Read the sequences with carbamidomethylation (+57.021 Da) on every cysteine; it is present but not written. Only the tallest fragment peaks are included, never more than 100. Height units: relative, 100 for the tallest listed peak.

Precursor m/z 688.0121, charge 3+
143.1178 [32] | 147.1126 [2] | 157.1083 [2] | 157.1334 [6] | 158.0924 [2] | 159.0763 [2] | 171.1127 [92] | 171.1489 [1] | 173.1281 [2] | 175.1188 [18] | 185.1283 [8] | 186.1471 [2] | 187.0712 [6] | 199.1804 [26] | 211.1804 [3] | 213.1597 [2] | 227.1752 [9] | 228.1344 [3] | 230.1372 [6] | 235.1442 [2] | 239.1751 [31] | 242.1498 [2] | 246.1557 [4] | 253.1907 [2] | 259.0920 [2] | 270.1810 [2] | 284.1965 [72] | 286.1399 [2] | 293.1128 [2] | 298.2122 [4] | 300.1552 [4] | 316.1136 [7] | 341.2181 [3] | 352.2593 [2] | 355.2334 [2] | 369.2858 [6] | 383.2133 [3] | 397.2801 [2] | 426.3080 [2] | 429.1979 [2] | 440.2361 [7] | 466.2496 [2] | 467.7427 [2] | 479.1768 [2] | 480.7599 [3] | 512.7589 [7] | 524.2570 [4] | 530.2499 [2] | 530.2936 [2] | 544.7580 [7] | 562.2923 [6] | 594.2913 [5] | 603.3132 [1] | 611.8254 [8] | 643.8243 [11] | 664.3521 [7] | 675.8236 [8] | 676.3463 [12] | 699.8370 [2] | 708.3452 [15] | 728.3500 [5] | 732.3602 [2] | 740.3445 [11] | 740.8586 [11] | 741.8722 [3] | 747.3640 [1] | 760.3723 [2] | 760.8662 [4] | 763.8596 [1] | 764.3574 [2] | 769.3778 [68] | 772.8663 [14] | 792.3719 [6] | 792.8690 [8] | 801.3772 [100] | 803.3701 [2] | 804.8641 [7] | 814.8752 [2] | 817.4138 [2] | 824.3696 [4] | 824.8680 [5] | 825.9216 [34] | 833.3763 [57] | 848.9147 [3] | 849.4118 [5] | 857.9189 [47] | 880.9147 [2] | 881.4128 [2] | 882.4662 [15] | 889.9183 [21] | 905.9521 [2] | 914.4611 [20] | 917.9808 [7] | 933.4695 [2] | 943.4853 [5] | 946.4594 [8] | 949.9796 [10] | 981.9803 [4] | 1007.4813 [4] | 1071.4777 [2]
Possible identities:
1. VALLGEEYVGM[Oxidation]RPTM[Oxidation]HAR | almost certain
Modified residues: oxidation on M11 and oxidation on M15
Intensity explained: 64%
Bond coverage: 14 of 17
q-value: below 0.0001
Protein match: Na(+)-translocating NADH-quinone reductase subunit A (nqrA, B6EIC3)
Location: 29-46
Observed mass: 2061.014 Da
Residues whose order the peaks leave open: G10-R12, P13-T14
Peaks accounted for: 175.1188 is y1, 246.1557 is y2, 383.2133 is y3, 530.2499 is y4, 728.3500 is y6, 544.7580 is y9 2+, 594.2913 is y10 2+, 675.8236 is y11 2+, 740.3445 is y12 2+, 804.8641 is y13 2+, 833.3763 is y14 2+, 889.9183 is y15 2+, 946.4594 is y16 2+, 981.9803 is y17 2+, 171.1127 is b2, 284.1965 is b3, 397.2801 is b4, 157.1083 is y1-H2O, 158.0924 is y1-NH3, 466.2496 is y4-CH4SO, 664.3521 is y6-CH4SO, 1071.4777 is y9-NH3, 512.7589 is y9-CH4SO 2+, 562.2923 is y10-CH4SO 2+, 643.8243 is y11-CH4SO 2+, 708.3452 is y12-CH4SO 2+, 772.8663 is y13-CH4SO 2+, 801.3772 is y14-CH4SO 2+, 824.3696 is y14-H2O 2+, 824.8680 is y14-NH3 2+, 857.9189 is y15-CH4SO 2+, 880.9147 is y15-H2O 2+, 881.4128 is y15-NH3 2+, 914.4611 is y16-CH4SO 2+, 949.9796 is y17-CH4SO 2+, 143.1178 is a2, 369.2858 is a4, 298.2122 is internal ALL, 300.1552 is internal LGE, 316.1136 is internal GEE, 355.2334 is internal ALLG, 429.1979 is internal LGEE, 479.1768 is internal GEEY

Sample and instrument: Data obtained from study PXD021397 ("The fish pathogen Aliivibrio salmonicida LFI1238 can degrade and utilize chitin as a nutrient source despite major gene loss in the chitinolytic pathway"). The specimen is from Aliivibrio salmonicida LFI1238. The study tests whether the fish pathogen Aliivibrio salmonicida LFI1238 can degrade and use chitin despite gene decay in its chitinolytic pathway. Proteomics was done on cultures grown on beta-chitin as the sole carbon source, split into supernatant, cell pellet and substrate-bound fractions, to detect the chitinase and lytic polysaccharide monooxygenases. Digestion protease: trypsin. Fragment spectra were generated by HCD and measured on Q Exactive.